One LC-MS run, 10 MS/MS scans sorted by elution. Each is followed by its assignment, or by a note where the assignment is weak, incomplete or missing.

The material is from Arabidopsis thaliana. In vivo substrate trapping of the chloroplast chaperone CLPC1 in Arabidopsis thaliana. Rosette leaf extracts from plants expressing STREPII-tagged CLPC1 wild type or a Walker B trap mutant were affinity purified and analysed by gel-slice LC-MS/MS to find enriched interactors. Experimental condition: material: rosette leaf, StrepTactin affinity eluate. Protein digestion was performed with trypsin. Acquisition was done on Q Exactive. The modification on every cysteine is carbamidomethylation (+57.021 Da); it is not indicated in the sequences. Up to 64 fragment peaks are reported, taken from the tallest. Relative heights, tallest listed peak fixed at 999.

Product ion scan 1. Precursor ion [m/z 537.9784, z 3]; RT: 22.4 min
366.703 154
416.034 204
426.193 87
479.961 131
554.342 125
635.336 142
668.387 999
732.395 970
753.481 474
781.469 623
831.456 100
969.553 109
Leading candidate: ARAAALNIVPTSTGAAK (0.90)
Assignments: {"y7": 635.336, "y8 +P": 732.395, "y8(2+)": 366.703, "y9 +V": 831.456, "b6": 554.342, "b7 +N": 668.387, "b8 +I": 781.469}

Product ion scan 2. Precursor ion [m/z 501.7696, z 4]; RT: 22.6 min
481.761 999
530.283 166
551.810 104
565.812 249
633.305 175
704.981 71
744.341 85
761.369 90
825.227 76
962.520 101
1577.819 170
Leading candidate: ALQHLRENPALQDEIEK (0.90)
Assignments: {"y5": 633.305, "y6 +Q": 761.369, "b8": 962.520, "b8(2+)": 481.761, "b9(2+) +P": 530.283, "b10(2+) +A": 565.812, "y6-NH3": 744.341}

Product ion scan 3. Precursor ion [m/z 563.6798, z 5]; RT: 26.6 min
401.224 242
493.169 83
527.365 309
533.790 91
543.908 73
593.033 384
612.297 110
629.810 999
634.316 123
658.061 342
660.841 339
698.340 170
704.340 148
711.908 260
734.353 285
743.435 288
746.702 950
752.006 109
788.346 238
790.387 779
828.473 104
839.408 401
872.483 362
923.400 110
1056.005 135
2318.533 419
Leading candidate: ANLFMKEQEEKAEAEGHESEPIGLK (0.90)
Assignments: {"y5": 527.365, "y7 +SE": 743.435, "y8 +E": 872.483, "y10(2+) +GH": 533.790, "y13(2+) +EAE": 698.340, "y20(3+)": 746.702, "y21(3+) +M": 790.387, "y22(3+) +F": 839.408}

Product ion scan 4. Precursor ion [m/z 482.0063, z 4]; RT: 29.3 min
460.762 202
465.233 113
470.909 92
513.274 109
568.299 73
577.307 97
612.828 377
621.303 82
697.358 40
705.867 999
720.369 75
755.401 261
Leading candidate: SLNTVWAQHLSEEVRR (0.90)
Assignments: {"y8(2+)": 513.274, "y9(2+) +Q": 577.307, "y10(2+) +A": 612.828, "y11(2+) +W": 705.867, "y11(3+)": 470.909, "y12(2+) +V": 755.401, "y9-H2O(2+)": 568.299, "y11-NH3(2+)": 697.358}

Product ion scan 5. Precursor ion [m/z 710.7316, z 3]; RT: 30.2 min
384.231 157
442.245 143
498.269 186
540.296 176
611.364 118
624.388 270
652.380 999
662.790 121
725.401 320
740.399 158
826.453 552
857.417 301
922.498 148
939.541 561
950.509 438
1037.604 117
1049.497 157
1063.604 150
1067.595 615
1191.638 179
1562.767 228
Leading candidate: DRAVPIPGSGLQLTNISHVR (0.90)
Assignments: {"y4": 498.269, "y5 +I": 611.364, "y6 +N": 725.401, "y7 +T": 826.453, "y8 +L": 939.541, "y9 +Q": 1067.595, "b4": 442.245, "b6 +PI": 652.380, "b10": 950.509, "b11 +L": 1063.604, "b12 +Q": 1191.638, "y8-NH3": 922.498, "a6": 624.388}

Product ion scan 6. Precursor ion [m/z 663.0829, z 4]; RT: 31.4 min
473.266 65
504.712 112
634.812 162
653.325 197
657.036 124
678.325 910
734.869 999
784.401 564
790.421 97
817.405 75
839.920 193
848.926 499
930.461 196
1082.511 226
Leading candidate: AVATRMKDHGSGGSIVFMATIASGER (0.60); alternatively something else (0.40)
Assignments: {"y10": 1082.511, "b13(2+)": 634.812, "b14(2+) +S": 678.325, "b15(2+) +I": 734.869, "b16(2+) +V": 784.401, "b17-H2O(2+)": 848.926}

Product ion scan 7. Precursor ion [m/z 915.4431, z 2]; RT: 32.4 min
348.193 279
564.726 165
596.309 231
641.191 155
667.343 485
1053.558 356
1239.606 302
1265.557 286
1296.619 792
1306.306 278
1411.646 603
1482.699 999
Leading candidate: TFVADGGECLIAQSYAK (0.90)
Assignments: {"y5": 596.309, "y6 +A": 667.343, "y9 +CLI": 1053.558, "y11 +GE": 1239.606, "y12 +G": 1296.619, "y13 +D": 1411.646, "y14 +A": 1482.699, "b3 +TFV": 348.193}

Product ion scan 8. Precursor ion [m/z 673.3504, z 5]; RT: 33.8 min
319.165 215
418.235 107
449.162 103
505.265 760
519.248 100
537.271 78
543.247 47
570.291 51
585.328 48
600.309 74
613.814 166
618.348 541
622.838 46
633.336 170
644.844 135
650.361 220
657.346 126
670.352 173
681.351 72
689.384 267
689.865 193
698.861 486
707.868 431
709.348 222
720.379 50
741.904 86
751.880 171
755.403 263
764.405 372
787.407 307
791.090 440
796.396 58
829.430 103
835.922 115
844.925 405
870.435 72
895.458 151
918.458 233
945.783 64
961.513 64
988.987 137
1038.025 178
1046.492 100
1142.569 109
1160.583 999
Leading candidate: QASHLLKYDSTLGIFDADVKPSGETAISVDGK (0.90)
Assignments: {"y3 +DGK": 319.165, "y4 +V": 418.235, "y5 +S": 505.265, "y6 +I": 618.348, "y7 +A": 689.384, "y12": 1160.583, "y13(2+) +K": 644.844, "y15(2+) +DV": 751.880, "y16(2+) +A": 787.407, "y17(2+) +D": 844.925, "y18(2+) +F": 918.458, "b5": 537.271, "b6 +L": 650.361, "b13(2+)": 707.868, "b14(2+) +I": 764.405, "b16(2+) +FD": 895.458, "b19(2+) +ADV": 1038.025, "y11-NH3": 1046.492, "y12-H2O": 1142.569, "y17-H2O(2+)": 835.922, "b6-NH3": 633.336, "b11-H2O(2+)": 613.814, "b12-H2O(2+)": 670.352, "b13-H2O(2+)": 698.861, "b14-H2O(2+)": 755.403, "b15-NH3(2+)": 829.430}

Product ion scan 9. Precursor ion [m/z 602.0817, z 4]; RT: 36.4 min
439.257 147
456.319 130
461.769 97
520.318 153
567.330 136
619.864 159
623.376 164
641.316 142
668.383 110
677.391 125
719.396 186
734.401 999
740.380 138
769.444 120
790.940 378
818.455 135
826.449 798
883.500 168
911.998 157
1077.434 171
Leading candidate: DSPLDIIAINDTGGVKQASHLLK (0.90)
Assignments: {"y12(2+)": 619.864, "y14(2+) +ND": 734.401, "y15(2+) +I": 790.940, "y16(2+) +A": 826.449, "b6": 641.316, "internal-PLDI": 439.257, "internal-PLDIIA": 623.376}

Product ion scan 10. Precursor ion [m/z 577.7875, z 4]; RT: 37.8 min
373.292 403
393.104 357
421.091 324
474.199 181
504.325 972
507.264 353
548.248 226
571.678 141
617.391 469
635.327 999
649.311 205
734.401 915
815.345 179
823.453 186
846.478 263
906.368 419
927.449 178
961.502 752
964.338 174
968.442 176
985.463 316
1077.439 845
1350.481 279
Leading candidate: unassigned